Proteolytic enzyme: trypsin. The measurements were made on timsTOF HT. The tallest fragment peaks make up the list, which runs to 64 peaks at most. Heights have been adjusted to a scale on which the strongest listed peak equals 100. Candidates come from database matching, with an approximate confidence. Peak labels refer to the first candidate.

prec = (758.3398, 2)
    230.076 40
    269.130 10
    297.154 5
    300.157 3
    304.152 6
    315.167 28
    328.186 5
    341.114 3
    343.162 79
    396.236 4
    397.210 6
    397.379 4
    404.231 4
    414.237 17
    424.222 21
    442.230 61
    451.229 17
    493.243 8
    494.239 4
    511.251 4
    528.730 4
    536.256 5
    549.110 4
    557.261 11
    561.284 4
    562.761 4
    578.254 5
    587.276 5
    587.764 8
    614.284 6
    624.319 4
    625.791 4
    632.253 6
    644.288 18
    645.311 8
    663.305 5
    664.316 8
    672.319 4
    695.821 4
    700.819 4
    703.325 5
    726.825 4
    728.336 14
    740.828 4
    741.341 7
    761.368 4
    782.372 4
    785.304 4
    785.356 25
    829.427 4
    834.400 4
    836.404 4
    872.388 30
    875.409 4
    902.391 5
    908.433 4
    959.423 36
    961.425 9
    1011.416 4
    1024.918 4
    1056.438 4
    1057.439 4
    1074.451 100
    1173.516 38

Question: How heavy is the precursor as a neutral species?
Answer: It is 1514.665 Da, since (m/z − 1.00728) × 2 gives that value.

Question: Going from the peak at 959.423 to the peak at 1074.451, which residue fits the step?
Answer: Gap: 115.028 | Match: aspartate (D) | Residue mass: 115.027

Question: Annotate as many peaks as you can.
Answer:
- b3, 230.076
- a4, 315.167
- int LVD, 328.186
- b4, 343.162
- a5, 414.237
- b5-H2O, 424.222
- b5, 442.230
- y3, 451.229
- y9-H2O²⁺, 528.730
- b6, 557.261
- y10-H2O²⁺, 578.254
- y4, 614.284
- b7, 644.288
- y12-H2O²⁺, 663.305
- y12²⁺, 672.319
- y13²⁺, 700.819
- y5, 728.336
- y6, 785.356
- y7, 872.388
- b10, 902.391
- y8, 959.423
- y9-H2O, 1056.438
- y9-NH3, 1057.439
- y9, 1074.451
- y10, 1173.516

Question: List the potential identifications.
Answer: DGGLVDSSGNYFER
Certainty: 99%